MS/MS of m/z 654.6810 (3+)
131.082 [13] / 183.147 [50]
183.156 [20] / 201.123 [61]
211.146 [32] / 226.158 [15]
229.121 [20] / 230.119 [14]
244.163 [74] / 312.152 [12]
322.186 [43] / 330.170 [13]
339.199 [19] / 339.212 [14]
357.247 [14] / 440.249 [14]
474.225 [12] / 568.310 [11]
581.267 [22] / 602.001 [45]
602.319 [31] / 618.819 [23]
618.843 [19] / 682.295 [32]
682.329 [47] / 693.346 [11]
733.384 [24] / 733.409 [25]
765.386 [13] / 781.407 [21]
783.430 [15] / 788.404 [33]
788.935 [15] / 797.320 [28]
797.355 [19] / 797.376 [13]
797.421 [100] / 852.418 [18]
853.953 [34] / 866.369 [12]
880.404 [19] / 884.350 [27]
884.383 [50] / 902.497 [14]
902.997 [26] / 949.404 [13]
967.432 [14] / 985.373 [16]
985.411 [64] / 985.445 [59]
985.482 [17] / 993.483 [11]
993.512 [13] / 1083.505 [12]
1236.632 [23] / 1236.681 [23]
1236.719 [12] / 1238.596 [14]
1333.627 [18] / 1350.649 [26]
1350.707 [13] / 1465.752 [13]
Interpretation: SAPIQTQPEARPEAELPK, highly likely
Modifications: none; Monoisotopic mass: 1961.0218 Da; Precursor error: -0.3 ppm; Bonds covered: 8 of 17; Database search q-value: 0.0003; Protein: Protein AHNAK2 (AHNAK2, Q8IVF2); Protein positions: 5672-5689
Identified fragments: 244.16 y2 +PK, 357.25 y3 +L, 783.43 y7, 1236.68 y11, 618.84 y11^2, 1465.75 y13 +TQ, 733.38 y13^2, 797.42 y14^2 +Q, 853.95 y15^2 +I, 902.50 y16^2 +P, 226.16 y2-18, 788.40 y14-18^2, 131.08 a2, 440.25 int. PIQT, 568.31 int. PIQTQ, 903.00 y16^2 isotope

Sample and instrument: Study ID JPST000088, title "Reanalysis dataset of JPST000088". In terms of species, the sample is from Homo sapiens. Raw data were re-searched with three search engines and a combined score under target-decoy FDR control. Runs are repeated analyses of the same fibroblast line, with no experimental groups. For digestion, trypsin was used. Instrument of acquisition: TripleTOF 5600.